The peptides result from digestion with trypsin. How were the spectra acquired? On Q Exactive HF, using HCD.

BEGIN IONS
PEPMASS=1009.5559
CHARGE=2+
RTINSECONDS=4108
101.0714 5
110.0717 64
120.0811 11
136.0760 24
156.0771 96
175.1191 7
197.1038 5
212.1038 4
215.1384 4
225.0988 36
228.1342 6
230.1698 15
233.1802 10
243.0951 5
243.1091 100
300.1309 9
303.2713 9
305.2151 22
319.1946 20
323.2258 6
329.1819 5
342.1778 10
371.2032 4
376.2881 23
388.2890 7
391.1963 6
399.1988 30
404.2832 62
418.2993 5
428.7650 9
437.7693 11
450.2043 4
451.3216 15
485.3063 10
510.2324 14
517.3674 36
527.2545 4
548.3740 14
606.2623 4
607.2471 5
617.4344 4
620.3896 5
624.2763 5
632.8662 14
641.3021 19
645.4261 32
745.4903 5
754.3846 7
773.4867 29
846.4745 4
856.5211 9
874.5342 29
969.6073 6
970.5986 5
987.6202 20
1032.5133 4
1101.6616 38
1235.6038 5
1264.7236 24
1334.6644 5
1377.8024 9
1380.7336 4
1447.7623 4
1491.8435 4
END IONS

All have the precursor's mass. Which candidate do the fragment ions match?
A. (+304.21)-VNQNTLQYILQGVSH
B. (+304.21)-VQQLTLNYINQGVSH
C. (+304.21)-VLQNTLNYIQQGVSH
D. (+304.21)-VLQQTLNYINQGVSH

(D)
Count the b and y ions that match: 7 for A, 15 for B, 9 for C and 17 for D.

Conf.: 99%
Ion assignments: imm Q = 101.0714 | imm H = 110.0717 | imm Y = 136.0760 | y1 = 156.0771 | internal TL = 215.1384 | y2-H2O = 225.0988 | internal LN = 228.1342 | y2 = 243.1091 | internal NQG = 300.1309 | tag ion = 305.2151 | internal TLN = 329.1819 | y3 = 342.1778 | a1 = 376.2881 | internal LNY = 391.1963 | y4 = 399.1988 | b1 = 404.2832 | y5-NH3 = 510.2324 | b2 = 517.3674 | y5 = 527.2545 | a3 = 617.4344 | y6-NH3 = 624.2763 | y6 = 641.3021 | b3 = 645.4261 | a4 = 745.4903 | y7 = 754.3846 | b4 = 773.4867 | b5-H2O = 856.5211 | b5 = 874.5342 | b6-H2O = 969.6073 | b6-NH3 = 970.5986 | b6 = 987.6202 | b7 = 1101.6616 | b8 = 1264.7236 | b9 = 1377.8024 | b10 = 1491.8435